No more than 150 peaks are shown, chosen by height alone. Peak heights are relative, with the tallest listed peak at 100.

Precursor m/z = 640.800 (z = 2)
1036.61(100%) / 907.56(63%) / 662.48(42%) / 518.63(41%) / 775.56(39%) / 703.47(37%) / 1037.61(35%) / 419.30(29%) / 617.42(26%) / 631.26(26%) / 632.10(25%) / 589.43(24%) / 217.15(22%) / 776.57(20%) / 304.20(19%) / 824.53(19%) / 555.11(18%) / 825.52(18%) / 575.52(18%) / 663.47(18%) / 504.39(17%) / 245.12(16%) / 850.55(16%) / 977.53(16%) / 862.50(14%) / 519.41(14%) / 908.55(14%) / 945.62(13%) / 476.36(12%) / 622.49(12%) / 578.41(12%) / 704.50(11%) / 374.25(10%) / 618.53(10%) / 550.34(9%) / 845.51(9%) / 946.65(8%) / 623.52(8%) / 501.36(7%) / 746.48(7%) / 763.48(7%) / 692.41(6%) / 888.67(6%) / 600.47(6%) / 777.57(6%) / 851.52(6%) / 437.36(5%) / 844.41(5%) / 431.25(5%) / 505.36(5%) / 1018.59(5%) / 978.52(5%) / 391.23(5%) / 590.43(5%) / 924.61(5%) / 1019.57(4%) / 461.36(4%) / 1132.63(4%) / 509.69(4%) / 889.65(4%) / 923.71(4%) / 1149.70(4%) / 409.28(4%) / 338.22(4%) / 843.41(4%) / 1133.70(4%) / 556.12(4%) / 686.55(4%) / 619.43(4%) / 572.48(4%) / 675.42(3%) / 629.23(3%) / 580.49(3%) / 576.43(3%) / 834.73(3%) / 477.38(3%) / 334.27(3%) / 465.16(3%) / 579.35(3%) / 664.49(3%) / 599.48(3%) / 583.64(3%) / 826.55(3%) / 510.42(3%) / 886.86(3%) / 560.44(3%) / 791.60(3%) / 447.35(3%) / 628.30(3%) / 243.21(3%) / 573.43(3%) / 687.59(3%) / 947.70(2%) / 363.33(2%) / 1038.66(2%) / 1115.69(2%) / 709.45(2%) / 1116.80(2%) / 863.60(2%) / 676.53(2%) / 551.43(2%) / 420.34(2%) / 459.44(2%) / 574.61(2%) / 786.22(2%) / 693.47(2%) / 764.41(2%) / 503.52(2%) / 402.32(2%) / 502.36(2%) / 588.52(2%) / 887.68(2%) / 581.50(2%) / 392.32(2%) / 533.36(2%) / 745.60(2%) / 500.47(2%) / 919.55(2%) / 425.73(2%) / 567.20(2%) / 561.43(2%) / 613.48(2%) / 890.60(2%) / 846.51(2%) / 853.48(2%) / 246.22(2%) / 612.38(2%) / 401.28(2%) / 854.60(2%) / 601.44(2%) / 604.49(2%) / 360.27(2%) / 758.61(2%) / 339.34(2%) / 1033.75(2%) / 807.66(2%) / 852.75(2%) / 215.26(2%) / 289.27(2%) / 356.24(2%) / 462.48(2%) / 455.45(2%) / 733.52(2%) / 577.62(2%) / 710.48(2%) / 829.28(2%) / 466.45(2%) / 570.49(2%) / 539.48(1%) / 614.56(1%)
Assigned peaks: 217.15 -> a2, 245.12 -> b2, 304.20 -> y2, 374.25 -> b3, 402.32 -> y3-NH3, 419.30 -> y3, 420.34 -> y3 M+1, 431.25 -> b4, 501.36 -> y4-NH3, 502.36 -> y4-NH3 M+1, 518.63 -> y9 2+, 560.44 -> b5-H2O, 575.52 -> y10 2+, 578.41 -> b5, 579.35 -> b5 M+1, 589.43 -> y5, 590.43 -> y5 M+1, 675.42 -> b6-NH3, 692.41 -> b6, 693.47 -> b6 M+1, 703.47 -> y6, 704.50 -> y6 M+1, 746.48 -> b7-NH3, 763.48 -> b7, 764.41 -> b7 M+1, 845.51 -> b8-NH3, 846.51 -> b8-NH3 M+1, 850.55 -> y7, 851.52 -> y7 M+1, 862.50 -> b8, 863.60 -> b8 M+1, 907.56 -> y8, 908.55 -> y8 M+1, 977.53 -> b9, 978.52 -> b9 M+1, 1018.59 -> y9-H2O, 1036.61 -> y9, 1037.61 -> y9 M+1, 1132.63 -> y10-NH3, 1133.70 -> y10-NH3 M+1, 1149.70 -> y10
ID: MIEGFNAVDER
Match confidence: very high, 99%
Mods: none | Molecular formula: C54H85N15O19S | Calculated mass: 1279.5867 Da | From protein: Phosphoribosylformylglycinamidine cyclo-ligase (purG, Q18CW2) | Position in protein: 281-291 | Measured neutral mass: 1279.585 Da | Order not shown by the fragments: E10-R11

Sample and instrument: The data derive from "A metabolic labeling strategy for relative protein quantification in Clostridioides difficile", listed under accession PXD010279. Sample source (organism): Clostridioides difficile 630. Sample details: strain: 630Δerm; material: cells; extract: cytosolic protein fraction; medium: brain heart infusion (BHI) complex medium; time: late exponential phase; internal standard: 15N-labelled cells grown on 15N-CDCM. Proteolysis was carried out with trypsin. Fragmentation: CID; instrument: LTQ Orbitrap Velos. MS2 resolution: low (0.5 m/z tolerance).